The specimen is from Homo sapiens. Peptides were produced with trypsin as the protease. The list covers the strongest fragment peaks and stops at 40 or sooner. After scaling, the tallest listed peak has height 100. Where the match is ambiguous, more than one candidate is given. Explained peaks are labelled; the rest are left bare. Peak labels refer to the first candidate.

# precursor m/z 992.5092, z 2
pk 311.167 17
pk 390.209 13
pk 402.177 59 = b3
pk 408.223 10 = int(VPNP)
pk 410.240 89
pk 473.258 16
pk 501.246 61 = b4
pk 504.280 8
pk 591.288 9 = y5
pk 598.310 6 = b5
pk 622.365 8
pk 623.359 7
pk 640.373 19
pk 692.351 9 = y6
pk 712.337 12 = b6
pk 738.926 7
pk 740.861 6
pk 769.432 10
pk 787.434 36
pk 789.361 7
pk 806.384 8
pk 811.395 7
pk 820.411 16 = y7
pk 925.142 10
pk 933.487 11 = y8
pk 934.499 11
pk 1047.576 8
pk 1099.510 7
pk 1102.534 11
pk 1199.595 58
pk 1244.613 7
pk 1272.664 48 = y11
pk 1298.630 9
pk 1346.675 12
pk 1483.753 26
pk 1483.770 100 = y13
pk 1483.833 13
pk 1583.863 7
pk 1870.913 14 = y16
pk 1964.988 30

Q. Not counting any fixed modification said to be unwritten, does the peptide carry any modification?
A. Yes - carbamidomethylation on C3.

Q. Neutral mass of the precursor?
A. (m/z − 1.00728) × 2 = 1983.004 Da.

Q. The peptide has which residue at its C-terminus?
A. Lysine, written K.

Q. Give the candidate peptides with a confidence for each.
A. LQC[Carbamidomethyl]VPNPELLQTEDSLK
Conf.: 99%
Could also be: nothing close

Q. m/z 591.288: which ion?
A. You are looking at y5 at m/z 591.288, which corresponds to the last 5 residues (EDSLK), charge 1+.

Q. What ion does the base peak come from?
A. The ion y13 accounts for m/z 1483.770: the last 13 residues (PNPELLQTEDSLK), charge 1+.

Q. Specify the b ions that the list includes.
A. b3, b4, b5 and b6.